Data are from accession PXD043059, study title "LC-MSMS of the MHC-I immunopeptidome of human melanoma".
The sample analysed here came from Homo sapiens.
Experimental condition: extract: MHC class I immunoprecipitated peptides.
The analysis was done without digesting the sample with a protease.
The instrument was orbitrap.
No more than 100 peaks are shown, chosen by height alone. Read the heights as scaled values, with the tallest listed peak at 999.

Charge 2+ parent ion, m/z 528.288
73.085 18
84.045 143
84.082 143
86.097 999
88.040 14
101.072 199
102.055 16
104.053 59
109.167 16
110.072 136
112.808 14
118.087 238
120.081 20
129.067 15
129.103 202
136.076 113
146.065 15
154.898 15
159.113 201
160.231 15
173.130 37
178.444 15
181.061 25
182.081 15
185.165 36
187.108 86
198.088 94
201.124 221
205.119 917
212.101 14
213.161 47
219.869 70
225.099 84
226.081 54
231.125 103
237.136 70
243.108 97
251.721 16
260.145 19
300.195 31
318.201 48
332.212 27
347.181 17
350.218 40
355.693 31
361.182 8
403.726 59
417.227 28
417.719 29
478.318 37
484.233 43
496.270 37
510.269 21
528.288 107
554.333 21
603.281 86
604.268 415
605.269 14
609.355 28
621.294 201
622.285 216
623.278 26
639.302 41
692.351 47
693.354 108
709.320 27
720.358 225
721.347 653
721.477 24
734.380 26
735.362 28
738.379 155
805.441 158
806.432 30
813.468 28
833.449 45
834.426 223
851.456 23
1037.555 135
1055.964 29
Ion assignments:
Q-NH3 immonium	84.045
K-NH3 immonium	84.082
L/I immonium	86.097
a1	101.072
M immonium	104.053
H immonium	110.072
y1	118.087
int IS-CO	173.130
int VI-CO	185.165
y2-H2O	187.108
int IS	201.124
y2	205.119
int VI	213.161
b2-H2O	225.099
b2-NH3	226.081
int HV	237.136
b2	243.108
int MK	260.145
y3-H2O	300.195
y3	318.201
int HVI	350.218
b6-NH3²⁺	361.182
b7-H2O²⁺	417.227
b7-NH3²⁺	417.719
int KHVI	478.318
b4-H2O	484.233
int MKHV	496.270
precursor²⁺	528.288
y5	554.333
b5-H2O	621.294
b5-NH3	622.285
b5	639.302
b6-H2O	720.358
b6-NH3	721.347
b6	738.379
y7	813.468
b7-H2O	833.449
b7-NH3	834.426
b7	851.456
Top hit: QNMKHVISV, firm
Mods: none
Formula: C45H78N14O13S
Monoisotopic mass: 1054.5593 Da
Intensity explained: 71%
Backbone bonds with an ion: 6 of 8
Taxon: Homo sapiens
Precursor neutral mass: 1054.561 Da
Stretches of unproven order: Q1-N2, M3-K4